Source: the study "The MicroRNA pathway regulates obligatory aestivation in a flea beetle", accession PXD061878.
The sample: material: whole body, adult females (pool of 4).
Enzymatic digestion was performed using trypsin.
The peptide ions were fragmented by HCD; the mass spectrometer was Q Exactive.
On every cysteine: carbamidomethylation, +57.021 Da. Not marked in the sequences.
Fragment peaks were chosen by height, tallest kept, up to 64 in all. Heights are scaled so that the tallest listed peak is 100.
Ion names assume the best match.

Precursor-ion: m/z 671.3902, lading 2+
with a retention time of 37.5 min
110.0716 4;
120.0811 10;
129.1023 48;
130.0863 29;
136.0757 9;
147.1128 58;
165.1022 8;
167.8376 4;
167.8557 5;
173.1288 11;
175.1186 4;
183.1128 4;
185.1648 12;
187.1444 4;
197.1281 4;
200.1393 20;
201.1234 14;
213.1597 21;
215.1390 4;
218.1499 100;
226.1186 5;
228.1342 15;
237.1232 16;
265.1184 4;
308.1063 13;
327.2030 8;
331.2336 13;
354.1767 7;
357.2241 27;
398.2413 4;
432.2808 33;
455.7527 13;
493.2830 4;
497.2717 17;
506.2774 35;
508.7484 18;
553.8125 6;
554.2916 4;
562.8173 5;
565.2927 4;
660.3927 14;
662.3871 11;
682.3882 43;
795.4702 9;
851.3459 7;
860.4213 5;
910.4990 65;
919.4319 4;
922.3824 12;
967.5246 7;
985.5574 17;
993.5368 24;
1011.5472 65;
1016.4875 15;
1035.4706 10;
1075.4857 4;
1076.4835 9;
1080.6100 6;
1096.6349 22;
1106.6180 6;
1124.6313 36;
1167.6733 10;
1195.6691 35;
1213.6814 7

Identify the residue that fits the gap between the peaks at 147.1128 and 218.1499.
A difference of 71.0371 is observed; it matches alanine (A), residue mass 71.0371.

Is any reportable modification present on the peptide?
No modifications to list.

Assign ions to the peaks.
147.1128: y1
218.1499: y2
331.2336: y3
432.2808: y4
660.3927: y6
985.5574: y9
493.2830: y9 2+
201.1234: b2
357.2241: b3
682.3882: b6
795.4702: b7
398.2413: b7 2+
910.4990: b8
455.7527: b8 2+
1011.5472: b9
506.2774: b9 2+
1124.6313: b10
562.8173: b10 2+
1195.6691: b11
129.1023: y1-H2O
130.0863: y1-NH3
200.1393: y2-H2O
183.1128: b2-H2O
993.5368: b9-H2O
497.2717: b9-H2O 2+
1106.6180: b10-H2O
553.8125: b10-H2O 2+
173.1288: a2
1096.6349: a10
1167.6733: a11
662.3871: prec-H2O 2+
187.1444: internal TI-CO
197.1281: internal TI-H2O
215.1390: internal TI

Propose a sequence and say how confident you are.
SLRPLDIDTIAK (confidence 99%)

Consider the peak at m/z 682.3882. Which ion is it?
What appears at m/z 682.3882 is b6, namely the first 6 residues (SLRPLD), charge 1+.